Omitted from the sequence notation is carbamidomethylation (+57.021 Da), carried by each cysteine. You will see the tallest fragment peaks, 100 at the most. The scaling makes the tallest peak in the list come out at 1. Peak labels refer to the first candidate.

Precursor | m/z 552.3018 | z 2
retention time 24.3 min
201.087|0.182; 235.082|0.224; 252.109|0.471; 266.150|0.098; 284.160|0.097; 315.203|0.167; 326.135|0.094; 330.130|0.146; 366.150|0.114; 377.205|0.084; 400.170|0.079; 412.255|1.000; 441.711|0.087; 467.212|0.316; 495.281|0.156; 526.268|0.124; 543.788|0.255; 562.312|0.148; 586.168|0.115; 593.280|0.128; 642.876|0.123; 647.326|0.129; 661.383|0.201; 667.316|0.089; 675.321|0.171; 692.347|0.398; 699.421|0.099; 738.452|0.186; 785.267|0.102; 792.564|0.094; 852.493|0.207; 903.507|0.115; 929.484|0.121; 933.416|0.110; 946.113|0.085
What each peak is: 315.203: y3 +PAK, 412.255: y4 +P, 738.452: y8, 852.493: y9 +N, 495.281: y10++ +H, 252.109: b2 +NH, 366.150: b3 +N, 593.280: b6 +GLG, 692.347: b7 +V, 235.082: b2-NH3, 675.321: b7-NH3, 543.788: p-NH3++, 266.150: internal PPA
Assignment: NHNGLGVPPAK (prob. 99%)
Mods: none; Formula: C48H78N16O14; Error: +0.6 ppm; Share of listed intensity explained: 57%; From protein: Fatty acid desaturase domain-containing protein (CTHT_0000240, G0RXS7); Position in protein: 460-470; Species: Chaetomium thermophilum; Order not shown by the fragments: G4-G6, P9-K11

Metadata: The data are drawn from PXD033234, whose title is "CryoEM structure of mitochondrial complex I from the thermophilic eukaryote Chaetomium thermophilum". The sample comes from Thermochaetoides thermophila. Sample conditions: material: purified mitochondrial complex I. Enzymatic digestion was performed using trypsin. Instrument: Orbitrap Fusion Lumos, HCD.